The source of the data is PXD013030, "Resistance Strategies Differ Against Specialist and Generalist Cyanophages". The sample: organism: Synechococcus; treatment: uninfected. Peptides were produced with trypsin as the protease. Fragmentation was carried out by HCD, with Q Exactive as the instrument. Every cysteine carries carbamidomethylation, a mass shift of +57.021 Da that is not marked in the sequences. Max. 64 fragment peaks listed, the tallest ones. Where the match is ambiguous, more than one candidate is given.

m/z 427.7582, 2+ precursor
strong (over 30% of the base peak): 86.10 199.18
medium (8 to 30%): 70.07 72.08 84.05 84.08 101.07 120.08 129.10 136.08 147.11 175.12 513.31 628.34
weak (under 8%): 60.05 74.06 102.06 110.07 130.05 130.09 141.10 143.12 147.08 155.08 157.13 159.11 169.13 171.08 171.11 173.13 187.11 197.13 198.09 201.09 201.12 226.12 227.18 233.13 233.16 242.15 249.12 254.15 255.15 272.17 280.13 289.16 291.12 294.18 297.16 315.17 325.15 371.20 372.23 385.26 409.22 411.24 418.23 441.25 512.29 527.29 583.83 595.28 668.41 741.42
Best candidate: LLDQLPR, 99%
Mods: none | Monoisotopic mass: 853.5022 Da | Mass error: -0.4 ppm | Matched intensity: 50% | Bond coverage: 6 of 6
Interpreted peaks: 70.07 [P immonium], 84.05 [Q-NH3 immonium], 86.10 [L/I immonium], 101.07 [Q immonium], 175.12 [y1+], 199.18 [a2+], 227.18 [b2+], 242.15 [int. QL], 255.15 [y2-NH3+], 272.17 [y2+], 385.26 [y3+], 513.31 [y4+], 628.34 [y5+], 741.42 [y6+]